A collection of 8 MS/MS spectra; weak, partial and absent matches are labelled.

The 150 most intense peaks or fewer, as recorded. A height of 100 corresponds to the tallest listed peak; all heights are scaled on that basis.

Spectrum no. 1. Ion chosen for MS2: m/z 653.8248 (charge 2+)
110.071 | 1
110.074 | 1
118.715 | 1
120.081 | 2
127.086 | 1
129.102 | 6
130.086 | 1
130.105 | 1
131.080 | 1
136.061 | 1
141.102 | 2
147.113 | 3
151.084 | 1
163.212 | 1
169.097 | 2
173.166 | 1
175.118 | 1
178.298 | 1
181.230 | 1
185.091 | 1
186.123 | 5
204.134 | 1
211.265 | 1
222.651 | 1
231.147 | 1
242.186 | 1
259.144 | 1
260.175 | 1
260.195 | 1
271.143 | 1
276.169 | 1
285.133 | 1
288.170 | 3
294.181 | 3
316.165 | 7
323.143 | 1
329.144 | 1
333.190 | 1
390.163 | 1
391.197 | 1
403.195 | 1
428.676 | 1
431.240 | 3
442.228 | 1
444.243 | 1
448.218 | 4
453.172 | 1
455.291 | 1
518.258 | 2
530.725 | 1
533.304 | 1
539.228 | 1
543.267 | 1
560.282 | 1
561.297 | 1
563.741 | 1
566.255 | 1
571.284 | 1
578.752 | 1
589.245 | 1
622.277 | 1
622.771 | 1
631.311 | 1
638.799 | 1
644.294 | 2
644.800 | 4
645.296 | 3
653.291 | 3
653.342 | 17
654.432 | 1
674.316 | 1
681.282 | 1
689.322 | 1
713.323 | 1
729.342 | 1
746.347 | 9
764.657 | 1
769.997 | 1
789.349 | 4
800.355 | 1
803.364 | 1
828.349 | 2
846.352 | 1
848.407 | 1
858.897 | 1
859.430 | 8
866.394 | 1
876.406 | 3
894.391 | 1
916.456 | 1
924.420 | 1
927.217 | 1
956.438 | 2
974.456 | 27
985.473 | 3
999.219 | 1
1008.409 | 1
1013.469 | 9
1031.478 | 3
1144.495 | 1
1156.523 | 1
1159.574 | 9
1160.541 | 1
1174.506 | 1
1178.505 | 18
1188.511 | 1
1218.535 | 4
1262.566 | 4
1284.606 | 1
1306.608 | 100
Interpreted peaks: 147.113 -> y(1), 294.181 -> y(2), 431.240 -> y(3), 560.282 -> y(4), 689.322 -> y(5), 746.347 -> y(6), 859.430 -> y(7), 974.456 -> y(8), 1159.574 -> y(9), 333.190 -> b(2), 448.218 -> b(3), 561.297 -> b(4), 876.406 -> b(7), 1013.469 -> b(8), 1160.541 -> b(9), 129.102 -> y(1)-H2O, 130.086 -> y(1)-NH3, 276.169 -> y(2)-H2O, 956.438 -> y(8)-H2O, 571.284 -> y(9)-H2O^2, 316.165 -> b(2)-NH3, 533.304 -> a(4), 985.473 -> a(8), 453.172 -> internal GEEH, 110.071 -> immonium H, 120.081 -> immonium F, 130.105 -> y(1)-H2O 13C
Best match: FK[Carbamidomethyl]DLGEEHFK
ID confidence: more likely than not

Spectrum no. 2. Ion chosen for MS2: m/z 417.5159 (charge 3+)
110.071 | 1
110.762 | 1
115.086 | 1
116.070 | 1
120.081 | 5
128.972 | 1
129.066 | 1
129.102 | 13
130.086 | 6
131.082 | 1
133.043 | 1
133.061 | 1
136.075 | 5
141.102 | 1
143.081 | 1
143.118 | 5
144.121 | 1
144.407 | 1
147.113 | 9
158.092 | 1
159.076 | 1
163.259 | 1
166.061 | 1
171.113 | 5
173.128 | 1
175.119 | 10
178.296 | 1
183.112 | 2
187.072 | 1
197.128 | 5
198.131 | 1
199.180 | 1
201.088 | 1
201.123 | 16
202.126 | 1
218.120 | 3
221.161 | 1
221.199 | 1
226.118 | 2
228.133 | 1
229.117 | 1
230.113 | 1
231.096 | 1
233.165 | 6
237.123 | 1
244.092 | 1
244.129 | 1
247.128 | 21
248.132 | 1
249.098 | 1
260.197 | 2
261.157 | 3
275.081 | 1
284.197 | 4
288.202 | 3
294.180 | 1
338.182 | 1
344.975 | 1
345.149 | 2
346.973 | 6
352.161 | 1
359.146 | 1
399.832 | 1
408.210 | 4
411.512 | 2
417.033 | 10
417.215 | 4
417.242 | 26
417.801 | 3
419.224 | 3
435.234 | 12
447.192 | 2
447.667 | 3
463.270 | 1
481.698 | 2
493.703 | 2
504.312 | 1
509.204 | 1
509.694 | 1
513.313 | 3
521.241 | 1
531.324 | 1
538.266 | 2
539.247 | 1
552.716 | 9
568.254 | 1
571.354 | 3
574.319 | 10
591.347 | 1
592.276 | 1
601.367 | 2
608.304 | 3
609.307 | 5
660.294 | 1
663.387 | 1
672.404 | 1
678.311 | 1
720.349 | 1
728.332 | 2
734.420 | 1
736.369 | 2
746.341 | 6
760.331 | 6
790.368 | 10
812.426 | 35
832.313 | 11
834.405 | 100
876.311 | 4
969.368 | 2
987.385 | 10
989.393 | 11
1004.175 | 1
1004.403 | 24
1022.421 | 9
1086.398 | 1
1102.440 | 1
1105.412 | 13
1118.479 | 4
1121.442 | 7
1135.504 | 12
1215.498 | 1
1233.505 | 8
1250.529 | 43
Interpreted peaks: 147.113 -> y(1), 261.157 -> y(2), 131.082 -> y(2)^2, 419.224 -> y(4), 447.192 -> y(8)^2, 1022.421 -> y(9), 1135.504 -> y(10), 568.254 -> y(10)^2, 229.117 -> b(2), 832.313 -> b(7), 552.716 -> b(10)^2, 129.102 -> y(1)-H2O, 130.086 -> y(1)-NH3, 244.129 -> y(2)-NH3, 1004.403 -> y(9)-H2O, 1118.479 -> y(10)-NH3, 201.123 -> a(2), 411.512 -> precursor-H2O^3, 1250.529 -> precursor, 110.071 -> immonium H, 202.126 -> a(2) 13C
Best match: DLEAHIDSANK with a calcium ion in place of two protons (+37.947 Da) (unlocalised)
ID confidence: highly likely

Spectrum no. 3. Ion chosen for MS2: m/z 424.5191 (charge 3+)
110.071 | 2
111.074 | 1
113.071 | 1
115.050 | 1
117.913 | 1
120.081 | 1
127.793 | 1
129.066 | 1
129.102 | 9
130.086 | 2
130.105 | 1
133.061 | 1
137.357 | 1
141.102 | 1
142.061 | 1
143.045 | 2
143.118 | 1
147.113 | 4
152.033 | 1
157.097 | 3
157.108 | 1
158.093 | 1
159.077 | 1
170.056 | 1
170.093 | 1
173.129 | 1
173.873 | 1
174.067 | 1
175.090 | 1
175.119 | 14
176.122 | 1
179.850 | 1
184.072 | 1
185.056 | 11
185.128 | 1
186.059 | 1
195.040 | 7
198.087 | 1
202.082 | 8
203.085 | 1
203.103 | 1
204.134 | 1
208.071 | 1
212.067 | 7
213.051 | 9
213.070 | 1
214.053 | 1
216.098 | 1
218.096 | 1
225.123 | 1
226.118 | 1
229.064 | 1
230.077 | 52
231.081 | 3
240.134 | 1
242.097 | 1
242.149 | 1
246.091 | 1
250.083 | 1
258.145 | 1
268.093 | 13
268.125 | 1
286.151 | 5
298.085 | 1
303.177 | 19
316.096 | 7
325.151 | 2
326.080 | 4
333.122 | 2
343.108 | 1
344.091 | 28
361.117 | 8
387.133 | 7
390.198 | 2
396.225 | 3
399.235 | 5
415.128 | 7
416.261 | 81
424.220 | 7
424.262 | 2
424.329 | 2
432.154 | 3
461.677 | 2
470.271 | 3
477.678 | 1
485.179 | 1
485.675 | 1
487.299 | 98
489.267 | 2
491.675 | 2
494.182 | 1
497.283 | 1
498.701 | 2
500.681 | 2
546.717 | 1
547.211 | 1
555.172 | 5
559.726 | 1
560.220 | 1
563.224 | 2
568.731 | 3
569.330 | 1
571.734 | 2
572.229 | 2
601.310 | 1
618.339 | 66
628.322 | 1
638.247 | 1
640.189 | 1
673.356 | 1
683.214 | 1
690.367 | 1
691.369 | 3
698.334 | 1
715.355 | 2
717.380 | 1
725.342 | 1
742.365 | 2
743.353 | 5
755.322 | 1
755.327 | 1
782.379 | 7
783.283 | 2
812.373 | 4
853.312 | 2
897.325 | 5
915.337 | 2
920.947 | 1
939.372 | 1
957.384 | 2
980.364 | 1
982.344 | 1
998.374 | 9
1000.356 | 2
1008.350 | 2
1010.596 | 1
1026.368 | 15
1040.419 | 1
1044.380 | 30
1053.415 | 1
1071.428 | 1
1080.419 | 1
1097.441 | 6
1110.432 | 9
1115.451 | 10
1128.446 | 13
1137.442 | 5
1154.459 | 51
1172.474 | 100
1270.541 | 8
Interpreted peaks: 147.113 -> y(1), 390.198 -> y(3), 489.267 -> y(4), 717.380 -> y(6), 957.384 -> y(8), 1115.451 -> y(10), 1172.474 -> y(11), 157.097 -> b(2), 555.172 -> b(6), 783.283 -> b(8), 130.086 -> y(1)-NH3, 258.145 -> y(2)-H2O, 939.372 -> y(8)-H2O, 1040.419 -> y(9)-H2O, 1097.441 -> y(10)-H2O, 1154.459 -> y(11)-H2O, 129.102 -> a(2), 198.087 -> internal GGT-H2O, 216.098 -> internal GGT, 130.105 -> a(2) 13C
Best match: VGGTSDVEVNEK and a calcium ion in place of two protons (+37.947 Da), position not fixed by the fragments
ID confidence: highly likely

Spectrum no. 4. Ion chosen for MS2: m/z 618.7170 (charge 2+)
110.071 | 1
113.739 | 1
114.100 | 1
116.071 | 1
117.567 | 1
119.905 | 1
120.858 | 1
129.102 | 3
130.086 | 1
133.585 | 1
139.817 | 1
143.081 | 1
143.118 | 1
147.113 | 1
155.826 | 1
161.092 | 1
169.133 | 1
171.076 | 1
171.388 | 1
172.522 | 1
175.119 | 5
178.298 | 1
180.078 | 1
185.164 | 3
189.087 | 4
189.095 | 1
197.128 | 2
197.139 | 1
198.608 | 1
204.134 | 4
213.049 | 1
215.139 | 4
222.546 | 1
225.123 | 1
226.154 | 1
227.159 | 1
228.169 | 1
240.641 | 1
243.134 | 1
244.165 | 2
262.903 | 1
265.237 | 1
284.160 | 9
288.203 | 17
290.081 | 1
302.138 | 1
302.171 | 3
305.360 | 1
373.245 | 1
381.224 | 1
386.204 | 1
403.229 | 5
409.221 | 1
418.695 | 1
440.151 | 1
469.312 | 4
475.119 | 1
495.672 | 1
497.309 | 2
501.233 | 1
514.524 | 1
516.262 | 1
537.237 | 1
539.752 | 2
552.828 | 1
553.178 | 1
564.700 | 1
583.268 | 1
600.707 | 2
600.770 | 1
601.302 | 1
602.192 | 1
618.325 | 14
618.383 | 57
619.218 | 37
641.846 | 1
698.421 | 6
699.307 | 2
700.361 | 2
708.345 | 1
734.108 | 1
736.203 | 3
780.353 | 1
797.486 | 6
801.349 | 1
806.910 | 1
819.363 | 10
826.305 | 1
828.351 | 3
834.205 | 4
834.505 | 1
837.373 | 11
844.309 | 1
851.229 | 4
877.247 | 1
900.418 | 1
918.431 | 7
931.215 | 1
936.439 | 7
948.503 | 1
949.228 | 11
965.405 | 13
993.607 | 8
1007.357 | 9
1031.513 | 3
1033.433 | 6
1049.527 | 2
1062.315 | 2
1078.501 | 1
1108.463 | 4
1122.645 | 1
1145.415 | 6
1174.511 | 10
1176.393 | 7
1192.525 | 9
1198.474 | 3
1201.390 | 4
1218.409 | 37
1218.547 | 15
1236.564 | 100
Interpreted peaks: 175.119 -> y(1), 288.203 -> y(2), 403.229 -> y(3), 440.151 -> y(6)^2, 1007.357 -> y(7), 834.205 -> b(6), 949.228 -> b(7), 1062.315 -> b(8), 386.204 -> y(3)-NH3, 495.672 -> y(7)-NH3^2, 553.178 -> y(8)-NH3^2, 213.049 -> b(2)-NH3, 931.215 -> b(7)-H2O
Best match: NDQC[Carbamidomethyl]YDDIR with a calcium ion in place of two protons (+37.947 Da) (unlocalised)
ID confidence: about even

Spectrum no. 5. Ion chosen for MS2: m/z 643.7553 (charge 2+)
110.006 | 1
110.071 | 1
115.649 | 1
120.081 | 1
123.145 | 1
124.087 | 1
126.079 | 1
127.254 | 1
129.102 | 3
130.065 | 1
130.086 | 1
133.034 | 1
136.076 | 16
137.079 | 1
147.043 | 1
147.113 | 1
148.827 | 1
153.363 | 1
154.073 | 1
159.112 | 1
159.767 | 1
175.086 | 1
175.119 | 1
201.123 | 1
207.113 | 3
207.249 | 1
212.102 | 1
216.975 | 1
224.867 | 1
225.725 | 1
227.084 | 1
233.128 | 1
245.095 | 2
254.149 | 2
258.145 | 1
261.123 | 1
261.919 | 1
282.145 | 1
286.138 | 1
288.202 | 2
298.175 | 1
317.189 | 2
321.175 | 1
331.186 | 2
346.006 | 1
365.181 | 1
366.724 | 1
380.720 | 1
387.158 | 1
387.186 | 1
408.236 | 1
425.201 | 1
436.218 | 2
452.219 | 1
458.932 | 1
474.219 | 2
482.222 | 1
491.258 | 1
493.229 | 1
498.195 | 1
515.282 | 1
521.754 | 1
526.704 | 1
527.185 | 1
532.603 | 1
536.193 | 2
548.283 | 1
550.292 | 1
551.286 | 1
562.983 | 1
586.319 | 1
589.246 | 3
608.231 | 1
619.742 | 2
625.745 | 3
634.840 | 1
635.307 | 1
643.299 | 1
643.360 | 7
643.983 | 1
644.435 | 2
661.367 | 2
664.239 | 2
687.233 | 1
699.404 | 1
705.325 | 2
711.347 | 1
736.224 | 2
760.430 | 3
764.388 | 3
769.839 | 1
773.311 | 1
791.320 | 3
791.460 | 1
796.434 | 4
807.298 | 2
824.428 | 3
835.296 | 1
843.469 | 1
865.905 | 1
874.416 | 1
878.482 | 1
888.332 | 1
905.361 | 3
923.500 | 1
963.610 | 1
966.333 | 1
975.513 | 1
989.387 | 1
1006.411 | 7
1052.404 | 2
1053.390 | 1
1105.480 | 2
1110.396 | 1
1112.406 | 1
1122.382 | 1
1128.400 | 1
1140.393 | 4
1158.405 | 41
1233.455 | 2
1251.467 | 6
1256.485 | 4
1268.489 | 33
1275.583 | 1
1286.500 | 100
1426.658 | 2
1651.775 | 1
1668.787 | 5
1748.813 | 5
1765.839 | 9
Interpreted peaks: 147.113 -> y(1), 321.175 -> y(3), 452.219 -> y(4), 551.286 -> y(5), 498.195 -> y(9)^2, 1052.404 -> y(10), 526.704 -> y(10)^2, 608.231 -> y(11)^2, 736.224 -> b(7), 835.296 -> b(8), 966.333 -> b(9), 1140.393 -> b(11), 129.102 -> y(1)-H2O, 130.086 -> y(1)-NH3, 687.233 -> y(6)-NH3, 1122.382 -> b(11)-H2O, 207.113 -> a(2), 807.298 -> a(8), 1112.406 -> a(11), 1286.500 -> precursor, 136.076 -> immonium Y, 137.079 -> immonium Y 13C
Best match: AYGGAYDVMSSK with a calcium ion in place of two protons (+37.947 Da); the site is not settled
ID confidence: about even

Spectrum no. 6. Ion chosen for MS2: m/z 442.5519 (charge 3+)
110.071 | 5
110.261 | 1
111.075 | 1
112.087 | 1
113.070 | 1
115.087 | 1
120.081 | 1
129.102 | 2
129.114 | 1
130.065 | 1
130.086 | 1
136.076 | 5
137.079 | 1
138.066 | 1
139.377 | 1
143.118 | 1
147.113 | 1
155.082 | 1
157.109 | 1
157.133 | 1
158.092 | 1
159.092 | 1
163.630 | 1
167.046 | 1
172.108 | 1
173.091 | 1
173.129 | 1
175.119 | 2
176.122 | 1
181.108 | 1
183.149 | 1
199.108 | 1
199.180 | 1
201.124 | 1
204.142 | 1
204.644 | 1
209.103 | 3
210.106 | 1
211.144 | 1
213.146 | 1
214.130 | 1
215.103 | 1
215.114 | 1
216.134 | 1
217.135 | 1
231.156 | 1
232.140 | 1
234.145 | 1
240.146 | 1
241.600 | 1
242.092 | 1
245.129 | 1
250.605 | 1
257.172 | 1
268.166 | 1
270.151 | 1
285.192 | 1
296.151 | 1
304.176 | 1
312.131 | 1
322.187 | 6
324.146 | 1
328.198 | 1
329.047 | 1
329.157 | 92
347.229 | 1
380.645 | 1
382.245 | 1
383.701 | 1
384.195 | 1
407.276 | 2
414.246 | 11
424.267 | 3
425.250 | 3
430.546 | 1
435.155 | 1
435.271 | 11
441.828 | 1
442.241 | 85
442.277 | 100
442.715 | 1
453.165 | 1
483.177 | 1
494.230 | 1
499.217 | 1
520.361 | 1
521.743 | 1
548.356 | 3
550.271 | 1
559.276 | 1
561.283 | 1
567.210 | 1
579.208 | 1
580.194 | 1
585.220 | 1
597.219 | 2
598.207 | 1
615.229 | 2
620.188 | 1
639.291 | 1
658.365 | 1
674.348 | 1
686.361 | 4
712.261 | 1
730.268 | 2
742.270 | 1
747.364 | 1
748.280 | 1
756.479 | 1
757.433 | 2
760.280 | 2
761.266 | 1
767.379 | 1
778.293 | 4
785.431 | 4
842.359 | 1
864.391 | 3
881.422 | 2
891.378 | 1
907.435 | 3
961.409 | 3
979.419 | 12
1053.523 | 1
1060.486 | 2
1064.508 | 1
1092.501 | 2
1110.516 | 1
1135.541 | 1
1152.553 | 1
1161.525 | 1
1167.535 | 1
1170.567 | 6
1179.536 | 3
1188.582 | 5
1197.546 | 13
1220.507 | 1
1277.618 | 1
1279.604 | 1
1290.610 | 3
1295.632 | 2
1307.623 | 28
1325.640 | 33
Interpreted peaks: 147.113 -> y(1), 234.145 -> y(2), 347.229 -> y(3), 615.229 -> y(5), 778.293 -> y(6), 891.378 -> y(7), 559.276 -> y(9)^2, 1188.582 -> y(10), 209.103 -> b(2), 322.187 -> b(3), 435.271 -> b(4), 548.356 -> b(5), 864.391 -> b(7), 979.419 -> b(8), 1092.501 -> b(9), 1179.536 -> b(10), 129.102 -> y(1)-H2O, 130.086 -> y(1)-NH3, 216.134 -> y(2)-H2O, 597.219 -> y(5)-H2O, 598.207 -> y(5)-NH3, 760.280 -> y(6)-H2O, 761.266 -> y(6)-NH3, 380.645 -> y(6)-H2O^2, 550.271 -> y(9)-H2O^2, 1170.567 -> y(10)-H2O, 304.176 -> b(3)-H2O, 961.409 -> b(8)-H2O, 1161.525 -> b(10)-H2O, 181.108 -> a(2), 407.276 -> a(4), 520.361 -> a(5), 1064.508 -> a(9), 1325.640 -> precursor, 110.071 -> immonium H, 136.076 -> immonium Y, 111.075 -> immonium H 13C, 137.079 -> immonium Y 13C, 210.106 -> b(2) 13C, 217.135 -> y(2)-H2O 13C
Best match: HALIIYDDLSK + a calcium ion in place of two protons (+37.947 Da) (site open)
ID confidence: highly likely

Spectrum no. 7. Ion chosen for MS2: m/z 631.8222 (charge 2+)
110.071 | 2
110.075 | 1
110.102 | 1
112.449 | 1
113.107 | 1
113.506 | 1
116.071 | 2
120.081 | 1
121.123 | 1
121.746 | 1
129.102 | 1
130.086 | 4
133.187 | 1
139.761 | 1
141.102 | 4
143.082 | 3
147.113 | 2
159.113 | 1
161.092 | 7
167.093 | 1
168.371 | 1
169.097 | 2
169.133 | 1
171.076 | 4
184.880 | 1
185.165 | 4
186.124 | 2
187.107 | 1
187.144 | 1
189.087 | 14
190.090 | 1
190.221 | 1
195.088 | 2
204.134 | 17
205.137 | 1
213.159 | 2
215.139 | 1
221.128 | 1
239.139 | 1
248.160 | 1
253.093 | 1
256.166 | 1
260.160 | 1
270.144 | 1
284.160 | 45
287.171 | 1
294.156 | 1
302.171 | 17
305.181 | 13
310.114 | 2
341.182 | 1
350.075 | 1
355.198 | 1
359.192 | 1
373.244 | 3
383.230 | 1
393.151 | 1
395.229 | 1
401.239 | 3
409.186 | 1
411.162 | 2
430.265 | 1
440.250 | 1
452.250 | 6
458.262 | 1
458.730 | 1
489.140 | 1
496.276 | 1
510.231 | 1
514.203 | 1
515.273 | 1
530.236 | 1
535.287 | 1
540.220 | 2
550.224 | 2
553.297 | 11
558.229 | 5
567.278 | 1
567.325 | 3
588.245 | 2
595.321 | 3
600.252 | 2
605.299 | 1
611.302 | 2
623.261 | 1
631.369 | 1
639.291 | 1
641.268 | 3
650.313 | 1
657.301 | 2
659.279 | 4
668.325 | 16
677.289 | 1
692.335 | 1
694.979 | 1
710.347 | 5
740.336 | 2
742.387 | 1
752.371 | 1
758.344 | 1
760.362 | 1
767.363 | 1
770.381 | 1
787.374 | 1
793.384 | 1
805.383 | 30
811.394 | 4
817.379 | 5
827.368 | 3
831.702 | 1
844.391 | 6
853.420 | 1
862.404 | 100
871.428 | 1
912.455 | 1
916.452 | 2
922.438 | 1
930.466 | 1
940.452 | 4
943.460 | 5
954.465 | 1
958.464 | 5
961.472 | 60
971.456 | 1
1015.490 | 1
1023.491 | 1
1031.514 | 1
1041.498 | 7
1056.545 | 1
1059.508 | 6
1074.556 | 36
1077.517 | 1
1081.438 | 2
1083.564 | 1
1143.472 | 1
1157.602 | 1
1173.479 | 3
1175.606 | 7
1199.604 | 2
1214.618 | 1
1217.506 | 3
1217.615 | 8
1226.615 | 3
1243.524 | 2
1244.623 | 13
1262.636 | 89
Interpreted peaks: nothing assigned
Best match: no peptide assigned

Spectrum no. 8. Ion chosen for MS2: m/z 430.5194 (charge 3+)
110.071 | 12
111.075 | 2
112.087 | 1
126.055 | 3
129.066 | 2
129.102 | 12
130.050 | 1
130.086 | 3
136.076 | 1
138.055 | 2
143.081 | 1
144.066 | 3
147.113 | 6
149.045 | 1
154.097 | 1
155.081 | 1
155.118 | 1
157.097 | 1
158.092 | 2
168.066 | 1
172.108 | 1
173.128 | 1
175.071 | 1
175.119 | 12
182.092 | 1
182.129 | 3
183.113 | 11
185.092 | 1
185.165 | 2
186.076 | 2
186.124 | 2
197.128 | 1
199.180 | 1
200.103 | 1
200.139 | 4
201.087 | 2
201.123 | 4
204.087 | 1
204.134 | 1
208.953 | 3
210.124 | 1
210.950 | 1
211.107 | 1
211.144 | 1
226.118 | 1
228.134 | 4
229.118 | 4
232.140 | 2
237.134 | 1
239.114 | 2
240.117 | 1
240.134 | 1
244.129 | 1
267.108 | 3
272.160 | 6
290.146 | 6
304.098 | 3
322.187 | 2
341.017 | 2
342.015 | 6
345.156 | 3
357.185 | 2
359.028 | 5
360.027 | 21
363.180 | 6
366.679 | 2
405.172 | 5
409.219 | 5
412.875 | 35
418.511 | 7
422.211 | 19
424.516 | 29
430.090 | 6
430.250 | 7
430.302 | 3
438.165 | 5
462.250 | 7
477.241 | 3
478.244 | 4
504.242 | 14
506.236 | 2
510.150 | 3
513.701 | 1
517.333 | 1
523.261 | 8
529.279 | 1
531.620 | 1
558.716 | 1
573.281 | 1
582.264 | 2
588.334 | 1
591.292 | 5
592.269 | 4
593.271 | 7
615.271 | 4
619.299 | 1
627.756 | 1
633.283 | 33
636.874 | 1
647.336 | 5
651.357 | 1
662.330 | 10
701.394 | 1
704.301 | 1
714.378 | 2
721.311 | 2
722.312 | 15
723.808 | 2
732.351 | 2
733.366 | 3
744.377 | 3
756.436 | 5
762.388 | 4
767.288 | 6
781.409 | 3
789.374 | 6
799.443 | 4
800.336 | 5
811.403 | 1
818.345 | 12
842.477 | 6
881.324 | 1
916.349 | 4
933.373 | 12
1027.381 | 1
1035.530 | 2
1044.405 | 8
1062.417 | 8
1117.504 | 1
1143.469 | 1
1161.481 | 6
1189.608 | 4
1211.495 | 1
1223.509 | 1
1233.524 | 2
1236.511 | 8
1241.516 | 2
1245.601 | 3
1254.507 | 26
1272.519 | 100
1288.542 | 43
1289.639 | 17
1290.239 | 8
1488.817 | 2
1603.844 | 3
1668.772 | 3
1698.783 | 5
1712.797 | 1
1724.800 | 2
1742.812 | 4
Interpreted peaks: 175.119 -> y(1), 322.187 -> y(2), 409.219 -> y(3), 523.261 -> y(4), 651.357 -> y(5), 818.345 -> y(6), 933.373 -> y(7), 1062.417 -> y(8), 1161.481 -> y(9), 228.134 -> b(2), 767.288 -> b(6), 881.324 -> b(7), 158.092 -> y(1)-NH3, 506.236 -> y(4)-NH3, 800.336 -> y(6)-H2O, 916.349 -> y(7)-NH3, 1044.405 -> y(8)-H2O, 1143.469 -> y(9)-H2O, 210.124 -> b(2)-H2O, 211.107 -> b(2)-NH3, 200.139 -> a(2), 424.516 -> precursor-H2O^3, 112.087 -> immonium R-NH3
Best match: QVEDEKNSFR, carrying a calcium ion in place of two protons (+37.947 Da) at an undetermined site
ID confidence: highly likely

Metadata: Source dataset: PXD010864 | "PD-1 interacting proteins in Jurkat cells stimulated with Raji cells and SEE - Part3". Species sampled: Homo sapiens. Cleaved with trypsin. Analysis was carried out on Orbitrap Fusion Lumos. The peak lists were processed by MaxQuant, which moves fragments of known charge to their 1+ m/z.